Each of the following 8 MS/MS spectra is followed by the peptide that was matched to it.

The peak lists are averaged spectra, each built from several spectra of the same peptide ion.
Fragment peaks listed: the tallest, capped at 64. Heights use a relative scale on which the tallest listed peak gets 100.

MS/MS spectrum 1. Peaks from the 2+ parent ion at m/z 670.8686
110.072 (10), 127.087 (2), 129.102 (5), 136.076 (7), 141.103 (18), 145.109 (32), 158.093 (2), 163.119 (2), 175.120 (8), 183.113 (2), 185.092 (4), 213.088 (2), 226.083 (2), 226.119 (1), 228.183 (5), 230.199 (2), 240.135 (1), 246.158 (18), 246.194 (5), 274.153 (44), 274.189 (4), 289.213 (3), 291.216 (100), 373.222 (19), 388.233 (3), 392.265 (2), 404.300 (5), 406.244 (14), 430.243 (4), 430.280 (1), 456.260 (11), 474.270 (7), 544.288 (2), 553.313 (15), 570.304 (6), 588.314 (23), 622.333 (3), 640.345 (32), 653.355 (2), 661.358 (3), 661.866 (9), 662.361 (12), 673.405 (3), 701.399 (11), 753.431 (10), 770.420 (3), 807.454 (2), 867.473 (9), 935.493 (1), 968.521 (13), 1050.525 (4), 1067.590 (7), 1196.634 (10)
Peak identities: 291.216 (y1), 406.244 (y2), 553.313 (y3), 640.345 (y4), 753.431 (y5), 867.473 (y6), 968.521 (y7), 1067.590 (y8), 274.153 (b1), 373.222 (b2), 474.270 (b3), 588.314 (b4), 701.399 (b5), 935.493 (b7), 1050.525 (b8), 274.189 (y1-NH3), 388.233 (y2-H2O), 622.333 (y4-H2O), 456.260 (b3-H2O), 570.304 (b4-H2O), 770.420 (b6-H2O), 246.158 (a1), 673.405 (a5), 661.866 (precursor-H2O^2), 662.361 (precursor-NH3^2), 145.109 (cleaved tag)
Sequence: [+144.1021]-EVTNLSFDK[+144.1021]
Confidence in the match: 0.99

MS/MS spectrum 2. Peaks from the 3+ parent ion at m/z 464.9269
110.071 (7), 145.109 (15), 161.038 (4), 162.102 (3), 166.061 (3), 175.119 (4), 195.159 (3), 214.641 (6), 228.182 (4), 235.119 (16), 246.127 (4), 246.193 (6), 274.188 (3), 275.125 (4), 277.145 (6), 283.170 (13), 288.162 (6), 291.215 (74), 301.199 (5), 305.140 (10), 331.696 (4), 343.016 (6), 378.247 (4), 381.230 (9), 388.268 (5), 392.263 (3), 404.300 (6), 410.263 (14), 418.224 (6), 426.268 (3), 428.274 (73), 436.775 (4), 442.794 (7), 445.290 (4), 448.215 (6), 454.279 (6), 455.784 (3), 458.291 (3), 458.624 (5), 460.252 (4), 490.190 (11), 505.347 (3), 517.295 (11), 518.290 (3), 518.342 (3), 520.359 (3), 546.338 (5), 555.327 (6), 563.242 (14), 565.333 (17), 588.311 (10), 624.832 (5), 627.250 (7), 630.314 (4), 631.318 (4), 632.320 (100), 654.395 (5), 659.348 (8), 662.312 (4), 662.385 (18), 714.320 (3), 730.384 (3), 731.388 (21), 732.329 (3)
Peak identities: 291.215 (y1), 428.274 (y2), 214.641 (y2^2), 565.333 (y3), 283.170 (y3^2), 662.385 (y4), 331.696 (y4^2), 381.230 (y5^2), 305.140 (b1), 418.224 (b2), 517.295 (b3), 632.320 (b4), 731.388 (b5), 274.188 (y1-NH3), 410.263 (y2-H2O), 277.145 (a1), 235.119 (internal PH), 275.125 (internal HH), 110.071 (imm(H)), 145.109 (cleaved tag), 518.290 (b3+i)
Sequence: [+144.1021]-C[+57.0215]IVDVPHHK[+144.1021]
Confidence in the match: 0.99

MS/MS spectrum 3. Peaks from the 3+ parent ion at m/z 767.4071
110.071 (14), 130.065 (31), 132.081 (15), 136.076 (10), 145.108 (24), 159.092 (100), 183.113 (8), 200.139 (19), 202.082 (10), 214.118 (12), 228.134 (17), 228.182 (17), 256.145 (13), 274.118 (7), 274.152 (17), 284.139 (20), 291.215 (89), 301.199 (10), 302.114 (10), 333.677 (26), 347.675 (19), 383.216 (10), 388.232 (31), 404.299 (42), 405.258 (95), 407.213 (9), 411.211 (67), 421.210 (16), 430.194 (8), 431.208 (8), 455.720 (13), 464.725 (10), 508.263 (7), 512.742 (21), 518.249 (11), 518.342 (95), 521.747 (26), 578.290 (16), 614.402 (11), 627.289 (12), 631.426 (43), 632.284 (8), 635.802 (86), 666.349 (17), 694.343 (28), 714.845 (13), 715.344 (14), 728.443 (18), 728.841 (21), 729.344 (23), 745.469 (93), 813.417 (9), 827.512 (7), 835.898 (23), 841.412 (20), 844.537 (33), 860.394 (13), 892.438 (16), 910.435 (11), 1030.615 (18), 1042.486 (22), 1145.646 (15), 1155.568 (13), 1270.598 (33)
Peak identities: 291.215 (y1), 405.258 (y2), 518.342 (y3), 631.426 (y4), 745.469 (y5), 844.537 (y6), 1030.615 (y7), 1145.646 (y8), 274.152 (b1), 411.211 (b2), 508.263 (b3), 694.343 (b4), 347.675 (b4^2), 841.412 (b5), 421.210 (b5^2), 464.725 (b6^2), 1042.486 (b7), 521.747 (b7^2), 1155.568 (b8), 578.290 (b8^2), 1270.598 (b9), 635.802 (b9^2), 728.841 (b10^2), 388.232 (y2-NH3), 614.402 (y4-NH3), 728.443 (y5-NH3), 827.512 (y6-NH3), 910.435 (b6-H2O), 455.720 (b6-H2O^2), 512.742 (b7-H2O^2), 627.289 (b9-NH3^2), 383.216 (a2), 666.349 (a4), 813.417 (a5), 200.139 (internal NI-CO), 202.082 (internal SN), 214.118 (internal VN), 228.134 (internal NI), 256.145 (internal PW-CO), 274.118 (internal DW-CO), 284.139 (internal PW), 302.114 (internal DW), 430.194 (internal SNID), 431.208 (internal PWF), 632.284 (internal PWFSN), 110.071 (imm(H)), 159.092 (imm(W)), 145.108 (cleaved tag), 729.344 (b10^2+i)
Sequence: [+144.1021]-EHPWFSNIDWVNLLNK[+144.1021]
Confidence in the match: 0.99

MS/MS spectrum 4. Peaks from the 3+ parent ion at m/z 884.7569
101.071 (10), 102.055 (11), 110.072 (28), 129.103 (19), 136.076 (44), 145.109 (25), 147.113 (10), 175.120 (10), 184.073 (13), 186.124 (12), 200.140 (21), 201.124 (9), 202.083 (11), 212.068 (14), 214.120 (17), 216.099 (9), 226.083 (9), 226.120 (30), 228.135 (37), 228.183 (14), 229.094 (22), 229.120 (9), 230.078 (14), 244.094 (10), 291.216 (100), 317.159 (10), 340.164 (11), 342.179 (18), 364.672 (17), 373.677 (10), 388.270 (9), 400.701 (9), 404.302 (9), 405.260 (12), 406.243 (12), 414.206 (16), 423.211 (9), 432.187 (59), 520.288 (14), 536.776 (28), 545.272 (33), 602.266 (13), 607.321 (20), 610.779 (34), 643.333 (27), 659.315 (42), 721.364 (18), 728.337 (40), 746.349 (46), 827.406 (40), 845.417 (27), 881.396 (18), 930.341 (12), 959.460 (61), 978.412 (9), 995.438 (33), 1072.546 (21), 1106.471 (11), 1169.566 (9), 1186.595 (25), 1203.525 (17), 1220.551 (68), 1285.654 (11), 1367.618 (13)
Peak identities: 291.216 (y1), 406.243 (y2), 520.288 (y3), 607.321 (y4), 721.364 (y5), 881.396 (y6), 995.438 (y7), 1220.551 (y9), 610.779 (y9^2), 1367.618 (y10), 317.159 (b2), 432.187 (b3), 545.272 (b4), 659.315 (b5), 746.349 (b6), 845.417 (b7), 959.460 (b8), 1072.546 (b9), 1186.595 (b10), 1285.654 (b11), 978.412 (y7-NH3), 1106.471 (y8-NH3), 1203.525 (y9-NH3), 602.266 (y9-NH3^2), 728.337 (b6-H2O), 827.406 (b7-H2O), 1169.566 (b10-NH3), 184.073 (internal NS-H2O), 186.124 (internal VN-CO), 200.140 (internal IN-CO), 201.124 (internal DI-CO), 202.083 (internal NS), 214.120 (internal VN), 226.120 (internal PQ), 228.135 (internal IN), 229.120 (internal DI), 230.078 (internal ND), 340.164 (internal PQN), 342.179 (internal NLN), 101.071 (imm(Q)), 145.109 (cleaved tag)
Sequence: [+144.1021]-GDDINSVNLNVFPQNC[+57.0215]NSNDK[+144.1021]
Confidence in the match: 0.99

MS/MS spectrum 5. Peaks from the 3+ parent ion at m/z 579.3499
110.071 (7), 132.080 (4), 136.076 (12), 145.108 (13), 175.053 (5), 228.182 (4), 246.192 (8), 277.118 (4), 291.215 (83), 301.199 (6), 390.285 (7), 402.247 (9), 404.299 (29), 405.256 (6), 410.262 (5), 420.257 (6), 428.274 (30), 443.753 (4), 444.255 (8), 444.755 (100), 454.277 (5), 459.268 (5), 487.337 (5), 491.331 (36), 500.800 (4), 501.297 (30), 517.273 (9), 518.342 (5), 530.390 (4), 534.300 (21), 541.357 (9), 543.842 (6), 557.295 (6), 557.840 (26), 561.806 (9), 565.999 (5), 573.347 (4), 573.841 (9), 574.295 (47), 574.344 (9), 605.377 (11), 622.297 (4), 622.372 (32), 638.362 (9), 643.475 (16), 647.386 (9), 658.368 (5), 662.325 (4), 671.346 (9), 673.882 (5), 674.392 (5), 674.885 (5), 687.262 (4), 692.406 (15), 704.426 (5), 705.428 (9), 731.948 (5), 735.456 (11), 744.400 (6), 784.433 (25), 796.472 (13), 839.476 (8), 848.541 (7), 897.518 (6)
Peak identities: 291.215 (y1), 404.299 (y2), 491.331 (y3), 622.372 (y4), 735.456 (y5), 848.541 (y6), 731.948 (y10^2), 444.755 (b5^2), 557.840 (b7^2), 658.368 (b9-NH3^2), 573.347 (precursor-H2O^3), 145.108 (cleaved tag)
Sequence: [+144.1021]-ELNK[+144.1021]DIIMSLK[+144.1021]
Confidence in the match: 0.99

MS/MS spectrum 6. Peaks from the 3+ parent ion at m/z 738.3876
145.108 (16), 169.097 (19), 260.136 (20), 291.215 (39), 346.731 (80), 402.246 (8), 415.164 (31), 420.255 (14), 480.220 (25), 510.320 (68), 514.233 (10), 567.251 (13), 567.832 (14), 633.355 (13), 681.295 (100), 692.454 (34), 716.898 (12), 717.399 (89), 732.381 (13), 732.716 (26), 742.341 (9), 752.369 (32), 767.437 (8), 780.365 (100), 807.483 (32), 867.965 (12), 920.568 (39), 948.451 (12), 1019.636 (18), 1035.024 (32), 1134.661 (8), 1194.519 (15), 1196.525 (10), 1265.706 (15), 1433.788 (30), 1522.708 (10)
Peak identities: 291.215 (y1), 420.255 (y2), 692.454 (y3), 346.731 (y3^2), 807.483 (y4), 920.568 (y5), 1019.636 (y6), 510.320 (y6^2), 1134.661 (y7), 567.832 (y7^2), 1265.706 (y8), 633.355 (y8^2), 1433.788 (y10), 717.399 (y10^2), 260.136 (b1), 480.220 (b3), 567.251 (b4), 681.295 (b5), 780.365 (b6), 948.451 (b8), 1194.519 (b10), 402.246 (y2-H2O), 752.369 (a6), 732.381 (precursor-H2O^3), 732.716 (precursor-NH3^3), 169.097 (internal PA), 415.164 (internal PAMD), 514.233 (internal PAMDV), 145.108 (cleaved tag)
Sequence: [+144.1021]-DGYSNVPAMDVLDK[+144.1021]EK[+144.1021]
Confidence in the match: 0.99

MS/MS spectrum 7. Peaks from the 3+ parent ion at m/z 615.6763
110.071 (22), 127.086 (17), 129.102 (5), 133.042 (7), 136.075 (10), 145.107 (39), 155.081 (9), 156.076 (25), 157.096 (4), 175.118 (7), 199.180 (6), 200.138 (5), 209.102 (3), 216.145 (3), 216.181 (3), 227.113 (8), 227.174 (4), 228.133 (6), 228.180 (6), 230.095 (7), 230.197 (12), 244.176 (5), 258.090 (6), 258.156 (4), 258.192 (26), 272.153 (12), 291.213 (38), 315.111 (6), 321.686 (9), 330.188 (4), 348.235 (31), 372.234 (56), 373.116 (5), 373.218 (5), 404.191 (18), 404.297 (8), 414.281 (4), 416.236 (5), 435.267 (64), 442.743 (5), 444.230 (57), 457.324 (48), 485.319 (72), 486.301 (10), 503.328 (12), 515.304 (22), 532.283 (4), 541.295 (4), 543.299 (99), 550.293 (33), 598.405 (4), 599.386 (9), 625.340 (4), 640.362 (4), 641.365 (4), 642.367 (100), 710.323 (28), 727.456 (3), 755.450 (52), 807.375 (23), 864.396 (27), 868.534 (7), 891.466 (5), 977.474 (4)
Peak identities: 291.213 (y1), 348.235 (y2), 435.267 (y3), 550.293 (y4), 710.323 (y5), 807.375 (y6), 404.191 (y6^2), 864.396 (y7), 977.474 (y8), 216.145 (b1), 330.188 (b2), 444.230 (b3), 543.299 (b4), 642.367 (b5), 755.450 (b6), 868.534 (b7), 532.283 (y4-H2O), 625.340 (b5-NH3), 416.236 (a3), 515.304 (a4), 727.456 (a6), 127.086 (internal GP-CO), 155.081 (internal GP), 199.180 (internal LL-CO), 227.174 (internal LL), 230.095 (internal PC[+57.0215]-CO), 258.090 (internal PC[+57.0215]), 315.111 (internal GPC[+57.0215]), 373.116 (internal PC[+57.0215]D), 133.042 (imm(C(cam))), 145.107 (cleaved tag)
Sequence: [+144.1021]-ANNVVLLLGPC[+57.0215]DSGK[+144.1021]
Confidence in the match: 0.99

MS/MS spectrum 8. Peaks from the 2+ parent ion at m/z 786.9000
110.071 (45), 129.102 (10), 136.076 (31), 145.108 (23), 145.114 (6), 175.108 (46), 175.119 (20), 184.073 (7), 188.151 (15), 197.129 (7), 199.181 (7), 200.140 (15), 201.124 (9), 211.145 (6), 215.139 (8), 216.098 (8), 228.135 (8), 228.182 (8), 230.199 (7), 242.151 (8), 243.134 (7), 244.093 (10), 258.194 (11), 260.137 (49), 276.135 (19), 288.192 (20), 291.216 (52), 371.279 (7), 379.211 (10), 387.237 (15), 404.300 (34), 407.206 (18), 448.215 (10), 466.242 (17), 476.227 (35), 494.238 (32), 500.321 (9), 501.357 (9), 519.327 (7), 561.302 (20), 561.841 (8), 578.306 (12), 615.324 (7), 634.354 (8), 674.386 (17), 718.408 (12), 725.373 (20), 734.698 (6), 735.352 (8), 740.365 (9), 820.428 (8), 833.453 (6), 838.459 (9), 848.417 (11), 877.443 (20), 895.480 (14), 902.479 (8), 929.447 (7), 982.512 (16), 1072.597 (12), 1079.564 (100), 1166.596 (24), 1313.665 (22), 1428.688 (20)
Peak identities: 175.119 (y1), 578.306 (y5), 725.373 (y6), 838.459 (y7), 895.480 (y8), 982.512 (y9), 1079.564 (y10), 1166.596 (y11), 1313.665 (y12), 260.137 (b1), 407.206 (b2), 494.238 (b3), 476.227 (b3-H2O), 379.211 (a2), 466.242 (a3), 276.135 (internal FGA), 145.108 (cleaved tag)
Sequence: [+144.1021]-DFSPSGIFGAFQR
Confidence in the match: 0.99

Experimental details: Source species: Plasmodium falciparum. These are HCD spectra.